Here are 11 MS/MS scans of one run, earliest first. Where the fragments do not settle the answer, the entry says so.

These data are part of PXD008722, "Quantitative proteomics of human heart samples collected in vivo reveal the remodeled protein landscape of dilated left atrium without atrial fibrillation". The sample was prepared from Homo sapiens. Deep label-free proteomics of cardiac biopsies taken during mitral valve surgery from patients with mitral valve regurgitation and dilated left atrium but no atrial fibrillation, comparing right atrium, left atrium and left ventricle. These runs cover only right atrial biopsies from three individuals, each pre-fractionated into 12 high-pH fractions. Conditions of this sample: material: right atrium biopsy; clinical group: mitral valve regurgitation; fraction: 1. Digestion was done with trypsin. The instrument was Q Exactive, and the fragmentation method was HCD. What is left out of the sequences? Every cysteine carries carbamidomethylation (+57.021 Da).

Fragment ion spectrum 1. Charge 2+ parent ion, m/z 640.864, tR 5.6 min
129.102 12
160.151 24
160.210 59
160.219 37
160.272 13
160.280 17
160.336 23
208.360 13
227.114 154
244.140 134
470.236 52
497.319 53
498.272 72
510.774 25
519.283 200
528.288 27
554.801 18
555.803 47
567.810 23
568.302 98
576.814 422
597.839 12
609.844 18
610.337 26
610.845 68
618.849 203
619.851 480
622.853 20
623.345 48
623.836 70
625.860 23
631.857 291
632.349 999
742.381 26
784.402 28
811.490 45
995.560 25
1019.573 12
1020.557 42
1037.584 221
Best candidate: SRPETGRPRPK
Confidence: 99%
PTMs: none | Explained intensity: 55%
Ion assignments: 497.319: y4; 811.490: y7; 1037.584: y9; 244.140: b2; 470.236: b4; 784.402: b7; 519.283: b9(2+); 567.810: b10(2+); 129.102: y1-H2O; 1019.573: y9-H2O; 1020.557: y9-NH3; 227.114: b2-NH3; 510.774: b9-NH3(2+); 631.857: prec-H2O(2+); 632.349: prec-NH3(2+)

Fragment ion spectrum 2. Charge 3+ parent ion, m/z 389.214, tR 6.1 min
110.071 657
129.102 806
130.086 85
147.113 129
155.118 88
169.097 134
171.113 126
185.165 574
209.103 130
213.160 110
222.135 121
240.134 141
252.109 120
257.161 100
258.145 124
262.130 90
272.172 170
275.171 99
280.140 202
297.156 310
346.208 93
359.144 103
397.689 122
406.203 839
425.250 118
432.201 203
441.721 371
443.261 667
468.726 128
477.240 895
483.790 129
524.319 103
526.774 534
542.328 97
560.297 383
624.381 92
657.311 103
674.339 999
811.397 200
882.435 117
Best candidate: IVAAHNKCPR
Confidence: 99%
PTMs: only the fixed ones | Explained intensity: 66%
Ion assignments: 272.172: y2; 432.201: y3; 560.297: y4; 674.339: y5; 811.397: y6; 406.203: y6(2+); 882.435: y7; 441.721: y7(2+); 477.240: y8(2+); 526.774: y9(2+); 213.160: b2; 657.311: y5-NH3; 397.689: y6-NH3(2+); 468.726: y8-NH3(2+); 185.165: a2; 171.113: internal VA; 209.103: internal AH; 252.109: internal HN; 280.140: internal AAH; 110.071: immonium H
Probably mixed in: KAPAQKVPAQK (3+, m/z 389.24): 147.113: y1; 275.171: y2; 346.208: y3; 443.261: y4; 542.328: y5; 624.381: b6

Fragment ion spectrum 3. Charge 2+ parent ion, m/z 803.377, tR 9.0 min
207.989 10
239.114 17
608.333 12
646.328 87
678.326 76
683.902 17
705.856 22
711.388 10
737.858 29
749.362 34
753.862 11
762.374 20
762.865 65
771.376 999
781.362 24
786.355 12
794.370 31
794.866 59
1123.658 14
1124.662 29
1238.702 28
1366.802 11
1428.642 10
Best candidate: GRNTPGKPM(+15.99)REDTM
Confidence: 60%
Alternative assignments: something else (40%)
Ion assignments: 711.388: b7; 678.326: b12(2+); 771.376: prec-CH4SO(2+); 794.370: prec-H2O(2+); 794.866: prec-NH3(2+)

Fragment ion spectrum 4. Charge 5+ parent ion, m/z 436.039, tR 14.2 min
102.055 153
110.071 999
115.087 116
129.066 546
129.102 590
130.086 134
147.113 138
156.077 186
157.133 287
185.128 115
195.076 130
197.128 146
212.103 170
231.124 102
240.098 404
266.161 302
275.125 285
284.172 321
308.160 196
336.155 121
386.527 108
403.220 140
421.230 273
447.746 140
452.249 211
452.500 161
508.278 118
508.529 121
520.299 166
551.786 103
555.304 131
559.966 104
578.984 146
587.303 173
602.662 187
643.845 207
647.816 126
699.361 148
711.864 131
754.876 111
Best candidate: EQLAALKKHHEEEIVHHK
Confidence: 99%
PTMs: none | Explained intensity: 63%
Ion assignments: 147.113: y1; 284.172: y2; 421.230: y3; 520.299: y4; 386.527: y9(3+); 647.816: y10(2+); 711.864: y11(2+); 555.304: y13(3+); 578.984: y14(3+); 602.662: y15(3+); 129.102: y1-H2O; 130.086: y1-NH3; 266.161: y2-H2O; 403.220: y3-H2O; 240.098: b2-H2O; 699.361: b12-NH3(2+); 102.055: a1; 157.133: internal LA-CO; 185.128: internal LA; 275.125: internal HH; 110.071: immonium H

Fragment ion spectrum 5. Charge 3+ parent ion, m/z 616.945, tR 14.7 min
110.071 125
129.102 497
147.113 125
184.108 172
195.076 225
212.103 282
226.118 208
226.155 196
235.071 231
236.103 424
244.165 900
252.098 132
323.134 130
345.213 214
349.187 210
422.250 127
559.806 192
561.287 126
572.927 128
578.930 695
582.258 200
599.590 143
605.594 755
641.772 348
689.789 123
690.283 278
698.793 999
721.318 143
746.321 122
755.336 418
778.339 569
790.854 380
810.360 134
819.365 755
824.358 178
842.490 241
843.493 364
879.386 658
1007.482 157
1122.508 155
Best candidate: NPGALNCDKTGCSETPK
Confidence: 99%
PTMs: only the fixed ones | Explained intensity: 72%
Ion assignments: 147.113: y1; 244.165: y2; 345.213: y3; 561.287: y5; 721.318: y6; 778.339: y7; 879.386: y8; 1007.482: y9; 1122.508: y10; 641.772: y11(2+); 698.793: y12(2+); 755.336: y13(2+); 790.854: y14(2+); 819.365: y15(2+); 578.930: y16(3+); 212.103: b2; 129.102: y1-H2O; 226.155: y2-H2O; 689.789: y12-H2O(2+); 690.283: y12-NH3(2+); 810.360: y15-H2O(2+); 195.076: b2-NH3; 252.098: b3-NH3; 323.134: b4-NH3; 184.108: a2; 226.118: internal PGA

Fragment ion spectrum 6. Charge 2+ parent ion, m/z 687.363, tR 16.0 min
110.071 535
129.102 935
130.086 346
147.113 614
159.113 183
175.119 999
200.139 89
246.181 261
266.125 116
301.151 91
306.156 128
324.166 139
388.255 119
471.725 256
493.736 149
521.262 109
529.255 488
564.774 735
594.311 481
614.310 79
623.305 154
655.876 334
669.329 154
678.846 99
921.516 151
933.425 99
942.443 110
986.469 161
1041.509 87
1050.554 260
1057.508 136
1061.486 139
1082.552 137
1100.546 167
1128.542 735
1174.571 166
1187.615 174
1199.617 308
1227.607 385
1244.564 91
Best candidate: SVHETRFEAAVK
Confidence: 99%
PTMs: none | Explained intensity: 71%
Ion assignments: 147.113: y1; 246.181: y2; 388.255: y4; 921.516: y8; 1050.554: y9; 1187.615: y10; 594.311: y10(2+); 324.166: b3; 986.469: b8; 493.736: b8(2+); 1057.508: b9; 529.255: b9(2+); 1128.542: b10; 564.774: b10(2+); 1227.607: b11; 614.310: b11(2+); 129.102: y1-H2O; 130.086: y1-NH3; 306.156: b3-H2O; 159.113: a2; 1100.546: a10; 1199.617: a11; 678.846: prec-NH3(2+); 110.071: immonium H

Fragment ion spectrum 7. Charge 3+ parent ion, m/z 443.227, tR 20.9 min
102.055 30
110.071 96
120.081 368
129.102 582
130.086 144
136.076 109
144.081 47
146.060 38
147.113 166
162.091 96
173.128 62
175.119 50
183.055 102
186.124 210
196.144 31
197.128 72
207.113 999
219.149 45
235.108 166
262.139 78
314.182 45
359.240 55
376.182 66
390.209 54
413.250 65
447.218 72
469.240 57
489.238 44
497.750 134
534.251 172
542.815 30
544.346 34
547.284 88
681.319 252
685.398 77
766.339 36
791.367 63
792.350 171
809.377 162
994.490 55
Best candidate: SFVGKQFSANDK
Confidence: 99%
PTMs: none | Explained intensity: 80%
Ion assignments: 147.113: y1; 262.139: y2; 376.182: y3; 447.218: y4; 534.251: y5; 681.319: y6; 809.377: y7; 469.240: y8(2+); 994.490: y9; 497.750: y9(2+); 547.284: y10(2+); 235.108: b2; 129.102: y1-H2O; 130.086: y1-NH3; 791.367: y7-H2O; 792.350: y7-NH3; 489.238: y9-NH3(2+); 207.113: a2; 186.124: internal GK; 314.182: internal GKQ; 413.250: internal VGKQ; 120.081: immonium F

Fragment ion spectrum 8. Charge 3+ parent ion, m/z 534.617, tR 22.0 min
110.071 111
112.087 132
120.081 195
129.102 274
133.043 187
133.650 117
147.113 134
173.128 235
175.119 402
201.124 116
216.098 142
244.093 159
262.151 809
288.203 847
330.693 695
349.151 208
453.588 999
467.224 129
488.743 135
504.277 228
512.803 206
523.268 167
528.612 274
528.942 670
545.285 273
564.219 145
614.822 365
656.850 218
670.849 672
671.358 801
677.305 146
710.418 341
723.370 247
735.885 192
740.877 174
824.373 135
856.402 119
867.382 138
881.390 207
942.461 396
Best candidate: NELRLNSDRLESR
Confidence: 99%
PTMs: none | Explained intensity: 60%
Ion assignments: 175.119: y1; 262.151: y2; 504.277: y4; 330.693: y5(2+); 488.743: y8(2+); 545.285: y9(2+); 453.588: y11(3+); 244.093: b2; 942.461: b8; 670.849: b11(2+); 614.822: y10-NH3(2+); 671.358: y11-NH3(2+); 735.885: y12-NH3(2+); 216.098: a2; 528.612: prec-H2O(3+); 528.942: prec-NH3(3+); 112.087: immonium R-NH3

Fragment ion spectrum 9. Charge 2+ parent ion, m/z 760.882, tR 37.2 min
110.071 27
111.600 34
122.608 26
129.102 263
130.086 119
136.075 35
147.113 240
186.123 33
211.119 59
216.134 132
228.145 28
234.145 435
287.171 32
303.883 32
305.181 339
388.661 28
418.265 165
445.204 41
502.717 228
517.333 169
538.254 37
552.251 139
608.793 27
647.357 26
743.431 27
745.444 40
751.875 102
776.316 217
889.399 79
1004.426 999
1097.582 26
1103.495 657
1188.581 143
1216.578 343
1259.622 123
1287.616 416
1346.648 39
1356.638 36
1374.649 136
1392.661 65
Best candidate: ARICCDLDVLASK
Confidence: 99%
PTMs: only the fixed ones | Explained intensity: 94%
Ion assignments: 147.113: y1; 234.145: y2; 305.181: y3; 418.265: y4; 517.333: y5; 745.444: y7; 228.145: b2; 776.316: b6; 388.661: b6(2+); 889.399: b7; 445.204: b7(2+); 1004.426: b8; 502.717: b8(2+); 1103.495: b9; 552.251: b9(2+); 1216.578: b10; 608.793: b10(2+); 1287.616: b11; 1374.649: b12; 129.102: y1-H2O; 130.086: y1-NH3; 216.134: y2-H2O; 287.171: y3-H2O; 211.119: b2-NH3; 1356.638: b12-H2O; 1188.581: a10; 1259.622: a11; 1346.648: a12; 751.875: prec-H2O(2+)

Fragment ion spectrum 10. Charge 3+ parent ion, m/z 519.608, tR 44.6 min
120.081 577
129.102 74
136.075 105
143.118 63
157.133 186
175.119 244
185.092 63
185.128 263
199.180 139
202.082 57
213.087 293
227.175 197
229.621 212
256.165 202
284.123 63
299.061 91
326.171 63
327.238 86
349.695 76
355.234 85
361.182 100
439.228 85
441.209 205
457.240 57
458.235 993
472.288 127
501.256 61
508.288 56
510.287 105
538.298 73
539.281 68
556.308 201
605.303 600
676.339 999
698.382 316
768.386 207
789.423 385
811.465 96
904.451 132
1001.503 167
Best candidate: IAAVSNPDIAFPGER
Confidence: 99%
PTMs: none | Explained intensity: 81%
Ion assignments: 175.119: y1; 361.182: y3; 458.235: y4; 229.621: y4(2+); 605.303: y5; 676.339: y6; 789.423: y7; 904.451: y8; 1001.503: y9; 501.256: y9(2+); 185.128: b2; 256.165: b3; 355.234: b4; 556.308: b6; 768.386: b8; 441.209: y4-NH3; 538.298: b6-H2O; 539.281: b6-NH3; 157.133: a2; 327.238: a4; 185.092: internal PD-CO; 202.082: internal SN; 213.087: internal PD; 284.123: internal PGE; 326.171: internal PDI; 120.081: immonium F

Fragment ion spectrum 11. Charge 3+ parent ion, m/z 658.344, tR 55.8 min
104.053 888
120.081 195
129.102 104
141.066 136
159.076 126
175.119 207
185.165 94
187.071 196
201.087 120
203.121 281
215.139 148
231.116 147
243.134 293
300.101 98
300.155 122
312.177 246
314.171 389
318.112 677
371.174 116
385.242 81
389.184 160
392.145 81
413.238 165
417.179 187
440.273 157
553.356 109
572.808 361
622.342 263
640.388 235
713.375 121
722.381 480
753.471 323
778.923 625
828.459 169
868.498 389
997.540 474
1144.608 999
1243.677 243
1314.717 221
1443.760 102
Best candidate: ADMVIEAVFEDLSLKHR
Confidence: 99%
PTMs: none | Explained intensity: 95%
Ion assignments: 175.119: y1; 312.177: y2; 440.273: y3; 553.356: y4; 640.388: y5; 753.471: y6; 868.498: y7; 997.540: y8; 1144.608: y9; 572.808: y9(2+); 1243.677: y10; 622.342: y10(2+); 1314.717: y11; 1443.760: y12; 722.381: y12(2+); 778.923: y13(2+); 828.459: y14(2+); 187.071: b2; 318.112: b3; 417.179: b4; 713.375: y12-H2O(2+); 300.101: b3-H2O; 159.076: a2; 389.184: a4; 201.087: internal EA; 203.121: internal MV-CO; 215.139: internal IE-CO; 231.116: internal MV; 243.134: internal IE; 300.155: internal EAV; 314.171: internal IEA; 392.145: internal FED; 413.238: internal VIEA; 104.053: immonium M; 120.081: immonium F